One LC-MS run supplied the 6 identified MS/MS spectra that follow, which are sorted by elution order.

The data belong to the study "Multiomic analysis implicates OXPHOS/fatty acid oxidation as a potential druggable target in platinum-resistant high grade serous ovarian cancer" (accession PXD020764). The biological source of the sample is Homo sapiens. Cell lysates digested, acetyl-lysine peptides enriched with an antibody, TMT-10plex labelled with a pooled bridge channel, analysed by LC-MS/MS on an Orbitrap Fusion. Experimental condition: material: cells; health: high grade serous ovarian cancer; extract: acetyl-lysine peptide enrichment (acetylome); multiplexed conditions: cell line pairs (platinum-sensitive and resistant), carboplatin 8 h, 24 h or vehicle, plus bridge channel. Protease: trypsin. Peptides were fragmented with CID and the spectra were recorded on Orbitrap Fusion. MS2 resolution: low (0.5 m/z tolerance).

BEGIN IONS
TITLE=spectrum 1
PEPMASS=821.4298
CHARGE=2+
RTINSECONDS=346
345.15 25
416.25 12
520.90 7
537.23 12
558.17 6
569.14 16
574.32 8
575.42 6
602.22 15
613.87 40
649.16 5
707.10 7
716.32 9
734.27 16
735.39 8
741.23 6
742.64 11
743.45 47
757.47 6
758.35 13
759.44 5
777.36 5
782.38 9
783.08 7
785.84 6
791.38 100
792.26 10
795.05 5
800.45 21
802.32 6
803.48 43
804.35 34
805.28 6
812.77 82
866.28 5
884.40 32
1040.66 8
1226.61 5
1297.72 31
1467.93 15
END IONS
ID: (tmt)-GEGERPAQNEK(ac)R (prob. 0.99)
Chemical formula: C64[13C]4H113N22[15N]O24
What each peak is:
345.15: y(2)
416.25: b(2)
520.90: y(8)^2
574.32: a(4)
602.22: b(4)
613.87: y(10)^2
716.32: y(5)
734.27: b(11)^2
741.23: b(5)-NH3
758.35: b(5)
759.44: b(5) 13C
812.77: parent-H2O^2
866.28: y(7)-H2O
884.40: y(7)
1040.66: y(8)
1226.61: y(10)
1297.72: b(10)

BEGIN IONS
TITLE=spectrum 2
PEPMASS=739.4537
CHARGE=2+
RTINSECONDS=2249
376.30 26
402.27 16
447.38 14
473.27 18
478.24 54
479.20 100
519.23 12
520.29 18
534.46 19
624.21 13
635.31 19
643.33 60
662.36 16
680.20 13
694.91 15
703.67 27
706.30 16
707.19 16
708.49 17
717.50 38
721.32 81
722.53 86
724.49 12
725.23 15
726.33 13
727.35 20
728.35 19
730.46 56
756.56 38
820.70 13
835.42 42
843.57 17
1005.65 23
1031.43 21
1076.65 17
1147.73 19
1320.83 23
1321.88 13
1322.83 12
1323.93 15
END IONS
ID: (tmt)-TAAK(ac)LSTSAK(tmt) (prob. 0.99)
Chemical formula: C59[13C]8H118N14[15N]2O20
What each peak is:
376.30: y(1)
402.27: b(2)
447.38: y(2)
473.27: b(3)
534.46: y(3)
635.31: y(4)
643.33: b(4)
722.53: y(5)
730.46: parent-H2O^2
756.56: b(5)
835.42: y(6)
843.57: b(6)
1005.65: y(7)
1031.43: b(8)
1076.65: y(8)
1147.73: y(9)

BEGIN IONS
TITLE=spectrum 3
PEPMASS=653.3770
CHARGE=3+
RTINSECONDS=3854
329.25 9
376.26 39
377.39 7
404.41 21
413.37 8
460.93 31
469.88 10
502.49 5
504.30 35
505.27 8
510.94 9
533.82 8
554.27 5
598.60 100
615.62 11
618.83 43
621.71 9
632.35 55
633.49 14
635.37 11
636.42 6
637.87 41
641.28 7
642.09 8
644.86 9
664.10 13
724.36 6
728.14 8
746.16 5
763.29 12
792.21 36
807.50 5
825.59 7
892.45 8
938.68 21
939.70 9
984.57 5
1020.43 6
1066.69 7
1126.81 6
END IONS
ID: (tmt)-VPQK(ac)TIQEMQQK(tmt) (prob. 0.99)
Chemical formula: C80[13C]8H150N20[15N]2O25S
What each peak is:
329.25: b(1)
376.26: y(1)
377.39: y(1) 13C
404.41: b(5)-H2O^2
413.37: b(5)^2
460.93: b(6)-H2O^2
469.88: b(6)^2
504.30: y(2)
505.27: y(2) 13C
510.94: y(6)^2
533.82: b(7)^2
554.27: b(3)
598.60: b(8)^2
632.35: y(3)
633.49: y(3) 13C
664.10: b(9)^2
724.36: b(4)
728.14: b(10)^2
763.29: y(4)
792.21: b(11)^2
807.50: b(5)-H2O
825.59: b(5)
892.45: y(5)
938.68: b(6)
939.70: b(6) 13C
1020.43: y(6)
1066.69: b(7)

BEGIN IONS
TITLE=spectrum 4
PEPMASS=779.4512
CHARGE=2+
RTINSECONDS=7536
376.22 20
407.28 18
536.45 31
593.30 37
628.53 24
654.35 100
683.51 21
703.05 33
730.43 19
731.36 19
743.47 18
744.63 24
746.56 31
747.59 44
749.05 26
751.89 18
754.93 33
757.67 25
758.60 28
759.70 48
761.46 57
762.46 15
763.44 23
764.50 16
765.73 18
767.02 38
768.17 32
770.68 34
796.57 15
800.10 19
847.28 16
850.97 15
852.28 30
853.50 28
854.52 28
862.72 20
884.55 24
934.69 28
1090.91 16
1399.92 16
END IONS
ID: (tmt)-GPVSLLSLWSNR (prob. 0.90)
Chemical formula: C68[13C]4H117N18[15N]O19
What each peak is:
376.22: y(3)
683.51: b(5)
770.68: parent-H2O^2
796.57: b(6)

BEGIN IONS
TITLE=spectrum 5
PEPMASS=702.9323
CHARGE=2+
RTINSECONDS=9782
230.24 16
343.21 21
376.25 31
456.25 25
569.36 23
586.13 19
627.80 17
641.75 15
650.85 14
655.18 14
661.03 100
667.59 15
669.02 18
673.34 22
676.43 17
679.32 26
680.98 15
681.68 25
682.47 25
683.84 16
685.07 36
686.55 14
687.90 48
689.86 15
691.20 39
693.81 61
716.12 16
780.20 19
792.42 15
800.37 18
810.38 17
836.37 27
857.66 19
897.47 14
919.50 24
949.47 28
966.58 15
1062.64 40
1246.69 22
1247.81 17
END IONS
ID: (tmt)-ILLLQSWFR (prob. 0.99)
Chemical formula: C66[13C]4H110N15[15N]O14
What each peak is:
343.21: b(1)
456.25: b(2)
569.36: b(3)
682.47: b(4)
693.81: parent-H2O^2
792.42: b(5)-H2O
810.38: b(5)
836.37: y(6)
897.47: b(6)
949.47: y(7)
1062.64: y(8)

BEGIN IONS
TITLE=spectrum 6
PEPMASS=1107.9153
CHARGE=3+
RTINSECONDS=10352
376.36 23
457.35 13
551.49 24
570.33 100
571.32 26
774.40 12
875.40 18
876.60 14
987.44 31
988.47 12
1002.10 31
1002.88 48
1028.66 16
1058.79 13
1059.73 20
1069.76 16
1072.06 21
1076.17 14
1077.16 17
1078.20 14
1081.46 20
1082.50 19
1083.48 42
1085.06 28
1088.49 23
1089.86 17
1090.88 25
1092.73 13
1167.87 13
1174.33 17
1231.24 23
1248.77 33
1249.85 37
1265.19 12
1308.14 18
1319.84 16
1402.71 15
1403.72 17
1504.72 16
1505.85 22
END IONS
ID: (tmt)-NLIPFDQMTIEDLNEAFPETK(ac)LDK(tmt) (prob. 0.90)
Chemical formula: C144[13C]8H239N31[15N]2O47S
What each peak is:
376.36: y(1)
457.35: b(2)
551.49: y(7)^2
570.33: b(3)
571.32: b(3) 13C
774.40: y(4)
875.40: y(5)
1002.10: b(15)^2
1028.66: b(16)-H2O^2
1058.79: y(16)-H2O^2
1248.77: y(8)
1319.84: y(9)
1402.71: b(10)